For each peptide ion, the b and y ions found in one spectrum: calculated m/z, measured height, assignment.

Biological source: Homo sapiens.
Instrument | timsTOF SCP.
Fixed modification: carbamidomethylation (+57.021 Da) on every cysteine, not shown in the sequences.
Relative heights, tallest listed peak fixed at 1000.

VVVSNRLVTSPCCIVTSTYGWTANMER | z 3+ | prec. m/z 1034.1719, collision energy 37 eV
549.245[521] [y(4)]
620.282[324] [y(5)]
708.814[774] [y(12)^2]
721.330[676] [y(6)]
768.473[324] [b(7)]
907.409[352] [y(7)]
964.431[296] [y(8)]
1127.494[1000] [y(9)]
1228.542[423] [y(10)]
1416.621[127] [y(12)]

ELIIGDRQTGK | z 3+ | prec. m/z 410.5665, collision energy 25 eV
243.134[337] [b(2)]
295.174[313] [y(5)^2]
305.182[349] [y(3)]
356.218[337] [b(3)]
381.199[879] [y(7)^2]
433.241[446] [y(4)]
437.741[385] [y(8)^2]
469.302[235] [b(4)]
494.283[1000] [y(9)^2]
589.342[367] [y(5)]
704.369[464] [y(6)]
761.390[735] [y(7)]
874.474[367] [y(8)]

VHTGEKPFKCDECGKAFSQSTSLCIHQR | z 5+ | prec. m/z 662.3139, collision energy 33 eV
237.135[472] [b(2)]
303.178[1000] [y(2)]
338.182[308] [b(3)]
440.236[769] [y(3)]
507.761[561] [y(8)^2]
551.277[769] [y(9)^2]
553.320[450] [y(4)]
658.822[396] [y(11)^2]
713.351[571] [y(5)]
714.832[472] [b(12)^2]
732.357[396] [y(12)^2]
767.875[286] [y(13)^2]
896.462[253] [b(8)]
913.467[374] [y(7)]

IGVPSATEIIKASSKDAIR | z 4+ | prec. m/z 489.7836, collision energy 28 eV
359.240[687] [y(3)]
367.234[87] [b(4)]
424.235[713] [y(8)^2]
454.266[669] [b(5)]
474.267[739] [y(4)]
488.283[783] [y(9)^2]
525.303[452] [b(6)]
544.825[530] [y(10)^2]
601.367[548] [y(11)^2]
602.362[339] [y(5)]
665.888[557] [y(12)^2]
716.412[1000] [y(13)^2]
751.930[626] [y(14)^2]
755.393[313] [b(8)]
776.426[252] [y(7)]
795.446[383] [y(15)^2]
843.973[478] [y(16)^2]
847.463[183] [y(8)]
975.558[348] [y(9)]
1088.642[435] [y(10)]

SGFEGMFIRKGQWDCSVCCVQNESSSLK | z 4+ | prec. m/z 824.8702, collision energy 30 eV
260.197[270] [y(2)]
292.129[750] [b(3)]
347.229[470] [y(3)]
421.172[850] [b(4)]
434.261[520] [y(4)]
446.722[840] [y(8)^2]
496.256[960] [y(9)^2]
521.293[510] [y(5)]
576.272[620] [y(10)^2]
650.336[420] [y(6)]
656.287[730] [y(11)^2]
669.835[710] [b(12)^2]
749.337[500] [y(13)^2]
756.302[460] [b(7)]
764.378[980] [y(7)]
820.388[660] [b(14)^2]
892.437[780] [y(8)]
991.505[400] [y(9)]
993.453[1000] [b(17)^2]
1073.469[410] [b(18)^2]
1153.582[260] [b(10)]
1311.567[290] [y(11)]

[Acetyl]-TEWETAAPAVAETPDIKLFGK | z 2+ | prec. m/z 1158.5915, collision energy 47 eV
351.203[146] [y(3)]
459.187[500] [b(3)]
464.287[1000] [y(4)]
588.230[708] [b(4)]
592.382[400] [y(5)]
689.278[700] [b(5)]
705.466[346] [y(6)]
760.315[400] [b(6)]
831.352[338] [b(7)]
917.545[154] [y(8)]
1018.593[69] [y(9)]

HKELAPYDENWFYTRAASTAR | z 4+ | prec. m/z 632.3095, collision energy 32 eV
266.161[516] [b(2)]
338.692[588] [b(6)^2]
347.204[327] [y(3)]
395.204[59] [b(3)]
417.233[967] [y(8)^2]
420.224[379] [b(7)^2]
434.236[157] [y(4)]
477.738[477] [b(8)^2]
498.765[529] [y(9)^2]
505.273[294] [y(5)]
508.288[575] [b(4)]
542.259[516] [b(9)^2]
572.299[673] [y(10)^2]
576.310[660] [y(6)]
579.325[882] [b(5)]
599.280[412] [b(10)^2]
665.339[680] [y(11)^2]
692.320[399] [b(11)^2]
722.360[1000] [y(12)^2]
732.411[222] [y(7)]
786.881[464] [y(13)^2]
839.441[274] [b(7)]
844.395[634] [y(14)^2]
925.926[320] [y(15)^2]
954.468[248] [b(8)]
974.453[582] [y(16)^2]
975.960[301] [b(15)^2]
1083.510[177] [b(9)]

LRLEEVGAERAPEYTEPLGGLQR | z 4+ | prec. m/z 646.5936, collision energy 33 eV
303.178[114] [y(2)]
370.719[220] [b(6)^2]
370.724[74] [y(7)^2]
416.262[100] [y(3)]
473.283[107] [y(4)]
499.269[95] [b(9)^2]
512.319[183] [b(4)]
530.305[1000] [y(5)]
567.301[230] [y(10)^2]
577.320[132] [b(10)^2]
612.838[255] [b(11)^2]
641.362[107] [b(5)]
643.389[274] [y(6)]
661.365[56] [b(12)^2]
715.867[148] [y(13)^2]
725.886[246] [b(13)^2]
740.430[88] [b(6)]
740.441[538] [y(7)]
793.918[223] [y(14)^2]
797.452[109] [b(7)]
807.418[26] [b(14)^2]
857.942[153] [b(15)^2]
858.439[181] [y(15)^2]
868.489[207] [b(8)]
869.484[130] [y(8)]
922.463[344] [b(16)^2]
922.469[271] [y(17)^2]
970.532[118] [y(9)]
1056.042[97] [b(19)^2]
1084.553[114] [b(20)^2]

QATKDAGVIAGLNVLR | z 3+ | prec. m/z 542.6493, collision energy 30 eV
288.203[109] [y(2)]
307.703[122] [y(5)^2]
386.203[44] [b(8)^2]
387.271[533] [y(3)]
428.274[175] [y(8)^2]
429.246[109] [b(4)]
442.745[397] [b(9)^2]
478.264[240] [b(10)^2]
501.314[297] [y(4)]
544.273[271] [b(5)]
614.398[284] [y(5)]
615.310[175] [b(6)]
620.338[524] [b(13)^2]
671.420[865] [y(6)]
672.331[100] [b(7)]
713.922[458] [y(14)^2]
742.457[1000] [y(7)]
749.441[201] [y(15)^2]
771.400[458] [b(8)]
855.541[240] [y(8)]
884.484[118] [b(9)]
955.521[79] [b(10)]

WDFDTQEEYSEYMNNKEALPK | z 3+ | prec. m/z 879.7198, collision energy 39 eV
244.166[974] [y(2)]
302.114[1000] [b(2)]
357.250[509] [y(3)]
428.287[395] [y(4)]
449.182[105] [b(3)]
557.329[272] [y(5)]
564.209[404] [b(4)]
665.257[395] [b(5)]
685.424[79] [y(6)]
712.348[535] [y(12)^2]
793.315[167] [b(6)]
793.880[579] [y(13)^2]
799.467[360] [y(7)]
913.510[246] [y(8)]
986.951[360] [y(16)^2]
1037.475[518] [y(17)^2]
1044.551[281] [y(9)]
1051.400[219] [b(8)]
1094.989[474] [y(18)^2]
1336.657[158] [y(11)]
1423.689[307] [y(12)]